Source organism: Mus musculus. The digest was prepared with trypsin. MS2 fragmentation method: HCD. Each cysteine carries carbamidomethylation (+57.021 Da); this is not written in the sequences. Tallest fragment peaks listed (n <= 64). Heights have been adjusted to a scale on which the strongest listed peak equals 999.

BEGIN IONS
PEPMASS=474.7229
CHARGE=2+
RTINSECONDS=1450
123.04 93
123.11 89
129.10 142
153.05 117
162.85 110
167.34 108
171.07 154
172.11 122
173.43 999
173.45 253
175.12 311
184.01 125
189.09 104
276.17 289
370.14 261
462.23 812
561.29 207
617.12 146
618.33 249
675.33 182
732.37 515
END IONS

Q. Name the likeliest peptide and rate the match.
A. ESGGGVGETR
How sure: 0.99

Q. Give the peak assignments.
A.
* 175.12 = y1
* 189.09 = a2
* 276.17 = y2
* 370.14 = b5-H2O
* 462.23 = y4
* 561.29 = y5
* 618.33 = y6
* 675.33 = y7
* 732.37 = y8

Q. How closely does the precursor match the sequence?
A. Taking 474.7227 as the calculated m/z, the error equals +0.4 ppm.

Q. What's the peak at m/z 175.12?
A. The ion at m/z 175.12 is y1, corresponding to the last residue (R), charge 1+.

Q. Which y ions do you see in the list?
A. y1, y2, y4, y5, y6, y7 and y8.

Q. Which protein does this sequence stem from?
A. Dynein axonemal heavy chain 8 (Dnah8, Q91XQ0), residues 4449 to 4458.